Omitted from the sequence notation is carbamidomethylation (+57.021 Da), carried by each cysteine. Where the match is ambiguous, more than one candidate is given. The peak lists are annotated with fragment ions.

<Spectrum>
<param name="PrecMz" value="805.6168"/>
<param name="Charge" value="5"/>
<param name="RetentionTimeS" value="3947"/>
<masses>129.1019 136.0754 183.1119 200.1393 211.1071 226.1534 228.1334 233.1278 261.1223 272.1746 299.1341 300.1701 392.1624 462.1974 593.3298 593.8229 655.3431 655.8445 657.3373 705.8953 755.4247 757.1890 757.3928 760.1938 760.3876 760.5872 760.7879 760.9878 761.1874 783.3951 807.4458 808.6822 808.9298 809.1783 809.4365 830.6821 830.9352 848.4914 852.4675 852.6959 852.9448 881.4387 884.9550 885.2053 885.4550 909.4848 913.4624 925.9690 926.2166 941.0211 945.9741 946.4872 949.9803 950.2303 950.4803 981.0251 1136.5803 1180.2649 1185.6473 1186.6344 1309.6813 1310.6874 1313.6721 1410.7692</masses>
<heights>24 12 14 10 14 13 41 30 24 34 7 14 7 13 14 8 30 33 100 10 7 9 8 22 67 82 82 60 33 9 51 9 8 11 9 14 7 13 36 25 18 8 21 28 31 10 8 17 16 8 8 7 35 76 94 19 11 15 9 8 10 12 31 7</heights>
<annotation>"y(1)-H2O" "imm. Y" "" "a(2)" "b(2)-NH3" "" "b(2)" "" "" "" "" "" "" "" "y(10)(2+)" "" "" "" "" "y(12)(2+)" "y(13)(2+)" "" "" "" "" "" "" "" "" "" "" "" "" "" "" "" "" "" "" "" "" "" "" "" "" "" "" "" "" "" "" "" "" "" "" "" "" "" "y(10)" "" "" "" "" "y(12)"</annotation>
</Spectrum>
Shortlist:
1) INPYMSSPCHIEMILTEKEQIVPKPEEEVAQKKK [60%]
2) something unlisted [40%]
Precursor neutral mass: 4023.048 Da

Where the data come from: Sample from Homo sapiens. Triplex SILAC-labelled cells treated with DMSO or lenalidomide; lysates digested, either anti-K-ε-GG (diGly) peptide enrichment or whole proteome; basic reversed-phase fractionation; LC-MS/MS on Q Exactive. Conditions of this sample: extract: whole proteome; method: triplex SILAC (light/medium/heavy), basic reversed-phase fractionation, Q Exactive; silac mix: light lenalidomide 1 uM, medium lenalidomide 10 uM, heavy DMSO; fraction: 15. Digestion enzyme: trypsin. Fragmentation type: HCD.